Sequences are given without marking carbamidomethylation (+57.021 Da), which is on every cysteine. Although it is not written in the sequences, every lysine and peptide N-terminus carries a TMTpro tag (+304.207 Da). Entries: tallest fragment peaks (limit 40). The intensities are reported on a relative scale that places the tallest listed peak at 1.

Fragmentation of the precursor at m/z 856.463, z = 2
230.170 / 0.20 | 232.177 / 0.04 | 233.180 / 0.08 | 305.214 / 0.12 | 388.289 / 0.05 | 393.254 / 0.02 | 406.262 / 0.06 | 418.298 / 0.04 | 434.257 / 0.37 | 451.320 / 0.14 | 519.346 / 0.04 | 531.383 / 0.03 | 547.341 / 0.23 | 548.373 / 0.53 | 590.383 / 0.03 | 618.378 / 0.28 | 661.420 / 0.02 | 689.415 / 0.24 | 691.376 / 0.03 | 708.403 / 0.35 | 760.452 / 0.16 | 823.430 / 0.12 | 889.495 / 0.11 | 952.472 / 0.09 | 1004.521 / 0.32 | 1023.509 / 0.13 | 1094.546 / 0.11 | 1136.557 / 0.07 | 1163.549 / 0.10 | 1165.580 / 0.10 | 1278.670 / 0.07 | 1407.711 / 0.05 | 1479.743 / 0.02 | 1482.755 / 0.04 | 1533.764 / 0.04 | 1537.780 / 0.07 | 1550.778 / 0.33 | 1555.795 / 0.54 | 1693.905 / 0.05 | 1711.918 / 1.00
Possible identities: {"ELAAAEDCPK": 0.99}
Modifications: only the fixed ones
Chemical formula: C61[13C]14H124N14[15N]4O24S
Monoisotopic mass: 1710.9108 Da
Explained intensity: 72%
Backbone bonds with an ion: 9 of 9
Source protein: Phosphatidylinositol transfer protein beta isoform (LOC103050265, A0A9F3QVG6)
Location: 107-116
Organism: Python bivittatus
Measured neutral mass: 1710.911 Da
Peak assignments: y1 at 451.320, y2 at 548.373, y3 at 708.403, y4 at 823.430, y5 at 952.472, y6 at 1023.509, y7 at 1094.546, y8 at 1165.580, y9 at 1278.670, b1 at 434.257, b2 at 547.341, b3 at 618.378, b4 at 689.415, b5 at 760.452, b6 at 889.495, b7 at 1004.521, y3-NH3 at 691.376, a1 at 406.262, a2 at 519.346, a3 at 590.383, a4 at 661.420, precursor at 1711.918, whole tag at 305.214

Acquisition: The origin of the sample is Python bivittatus. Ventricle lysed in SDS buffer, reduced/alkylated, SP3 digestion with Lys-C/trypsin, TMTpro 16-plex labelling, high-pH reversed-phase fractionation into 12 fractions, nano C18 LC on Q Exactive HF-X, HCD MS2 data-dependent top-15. Recorded for this sample: material: heart ventricle tissue; mixed: pooled feeding timepoints (TMT multiplex). Enzyme: trypsin. Measured on Q Exactive HF-X. The peak lists were processed by MaxQuant, which moves fragments of known charge to their 1+ m/z.